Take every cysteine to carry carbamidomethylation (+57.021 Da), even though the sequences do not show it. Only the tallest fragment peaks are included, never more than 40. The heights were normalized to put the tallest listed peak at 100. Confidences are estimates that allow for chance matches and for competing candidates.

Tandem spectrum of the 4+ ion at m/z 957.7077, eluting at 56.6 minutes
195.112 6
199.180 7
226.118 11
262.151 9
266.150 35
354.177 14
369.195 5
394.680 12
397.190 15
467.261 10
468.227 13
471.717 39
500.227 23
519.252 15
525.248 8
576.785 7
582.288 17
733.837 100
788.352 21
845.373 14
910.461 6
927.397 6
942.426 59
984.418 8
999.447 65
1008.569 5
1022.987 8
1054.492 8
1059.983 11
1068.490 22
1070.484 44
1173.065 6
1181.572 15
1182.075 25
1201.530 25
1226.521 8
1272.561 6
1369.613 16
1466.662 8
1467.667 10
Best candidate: ILPQQLDSIQGNAGGPKPGSGEGCPPAMAGPGPGDQESR
Certainty: 90%
Modifications: only the fixed ones; Chemical formula: C159H255N49O57S2; Theoretical neutral mass: 3826.8003 Da; Bond coverage: 12 of 38; Source protein: CUE domain-containing protein 1 (CUEDC1, Q9NWM3); Protein positions: 188-226; Organism: Homo sapiens; Neutral mass: 3826.802 Da; Residues whose order the peaks leave open: I1-I9, Q10-C24, P33-D35, Q36-E37, S38-R39
Fragment assignments:
195.112 6 internal-PP
199.180 7 a2
226.118 11 internal-PQ
262.151 9 y2
266.150 35 internal-PPA
354.177 14 internal-PQQ
369.195 5 n/a
394.680 12 y7²⁺
397.190 15 internal-PPAM
467.261 10 internal-LPQQ
468.227 13 internal-PPAMA
471.717 39 y9²⁺
500.227 23 y10²⁺
519.252 15 y4
525.248 8 internal-PPAMAG
576.785 7 n/a
582.288 17 internal-PQQLD
733.837 100 y15²⁺
788.352 21 y7
845.373 14 y8
910.461 6 n/a
927.397 6 n/a
942.426 59 y9
984.418 8 n/a
999.447 65 y10
1008.569 5 b9
1022.987 8 n/a
1054.492 8 n/a
1059.983 11 n/a
1068.490 22 n/a
1070.484 44 y11
1173.065 6 b24-NH3²⁺
1181.572 15 b24²⁺
1182.075 25 b24²⁺ isotope
1201.530 25 y12
1226.521 8 n/a
1272.561 6 y13
1369.613 16 y14
1466.662 8 y15
1467.667 10 y15 isotope

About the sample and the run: Organism: Homo sapiens. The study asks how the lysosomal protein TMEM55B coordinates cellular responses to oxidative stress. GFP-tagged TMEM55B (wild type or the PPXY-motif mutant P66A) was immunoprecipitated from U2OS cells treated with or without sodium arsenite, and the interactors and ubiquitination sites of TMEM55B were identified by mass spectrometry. Recorded for this sample: strain: U2OS; material: cells; genotype: overexpression of TMEM55B-GFP; extract: GFP immunoprecipitation, gel bands. Protein cleavage by trypsin. Instrument: Orbitrap Fusion Lumos (fragmentation by HCD).